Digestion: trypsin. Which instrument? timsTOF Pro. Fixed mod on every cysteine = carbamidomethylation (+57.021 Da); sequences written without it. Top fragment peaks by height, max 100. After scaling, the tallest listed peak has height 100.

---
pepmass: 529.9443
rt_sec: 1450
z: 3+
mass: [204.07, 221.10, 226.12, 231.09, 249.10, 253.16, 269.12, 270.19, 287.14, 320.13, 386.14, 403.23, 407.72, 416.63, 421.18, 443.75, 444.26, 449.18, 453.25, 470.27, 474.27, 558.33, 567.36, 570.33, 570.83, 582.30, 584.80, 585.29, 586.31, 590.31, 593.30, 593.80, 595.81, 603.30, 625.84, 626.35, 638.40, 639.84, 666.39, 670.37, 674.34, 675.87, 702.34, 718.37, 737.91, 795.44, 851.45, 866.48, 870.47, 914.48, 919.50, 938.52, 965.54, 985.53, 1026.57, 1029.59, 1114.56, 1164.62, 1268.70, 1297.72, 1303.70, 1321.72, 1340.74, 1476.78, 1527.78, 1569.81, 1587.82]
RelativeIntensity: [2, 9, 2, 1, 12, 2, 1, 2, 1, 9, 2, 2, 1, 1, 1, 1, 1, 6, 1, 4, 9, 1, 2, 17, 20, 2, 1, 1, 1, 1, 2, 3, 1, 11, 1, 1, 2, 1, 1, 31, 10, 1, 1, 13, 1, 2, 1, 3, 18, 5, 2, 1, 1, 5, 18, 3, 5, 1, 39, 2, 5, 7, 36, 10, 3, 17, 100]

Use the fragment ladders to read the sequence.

The precursor has m/z 529.9443 and charge 3+, which gives a neutral mass of 1586.811 Da.

Here is the y series, read from the C-terminus and starting from water plus a proton (19.018):
y(n) 403.23: +384.21 = an unresolved gap
y(n) 474.27: +71.04 = A
y(n) 603.30: +129.03 = E
y(n) 674.34: +71.04 = A
y(n) 870.47: +196.13 = a gap that fits P + V (order open)
y(n) 1026.57: +156.10 = R
y(n) 1268.70: +242.13 = a gap that fits E + L/I, or K + N (order open)
y(n) 1476.78: +208.08 = a gap that fits A + H (order open)
Last y ion to whole peptide (MH+): 111.04 = an unresolved gap

b ladder, read from the N-terminal end, beginning with a proton (1.007):
b2 249.10: +248.09 = a gap that fits M(+15.99) + T (order open)
b3 320.13: +71.03 = A
b4 449.18: +129.05 = E
b6 718.37: +269.19 = a gap that fits L/I + R (order open)
b8 914.48: +196.11 = a gap that fits P + V (order open)
b9 985.53: +71.05 = A
b10 1114.56: +129.03 = E

The complement of y 1476.78 lies 137.05 from b 249.10: H
The complement of y 1026.57 lies 113.08 from b 449.18: L/I

Sequence with mass gaps: {111.04}HAELR{196.11}AEA{384.21}. Leu and Ile weigh the same, so both are written L.

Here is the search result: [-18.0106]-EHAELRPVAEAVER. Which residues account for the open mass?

- [-18.0106]-E: calculated 111.032, observed 111.04
- PV: calculated 196.121, observed 196.11
- VER: calculated 384.212, observed 384.21
The peptide's calculated mass is 1586.817 Da.

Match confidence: 85%
Peak assignments:
1587.82,precursor
1268.70,y(11)
670.37,y(12)²⁺
570.83,y(10)²⁺ M+1
870.47,y(8)
1026.57,y(9)
570.33,y(10)²⁺
718.37,b(6)
249.10,b(2)
603.30,y(5)
1476.78,y(13)
674.34,y(6)
320.13,b(3)
474.27,y(4)
221.10,a(2)
1321.72,y(12)-H2O
449.18,b(4)
914.48,b(8)
985.53,b(9)
1114.56,b(10)
470.27,int AELR
593.80,b(11)²⁺ M+1
593.30,b(11)²⁺
403.23,y(3)
585.29,y(5)-H2O
421.18,a(4)
625.84,y(11)-H2O²⁺
231.09,b(2)-H2O
287.14,y(2)-NH3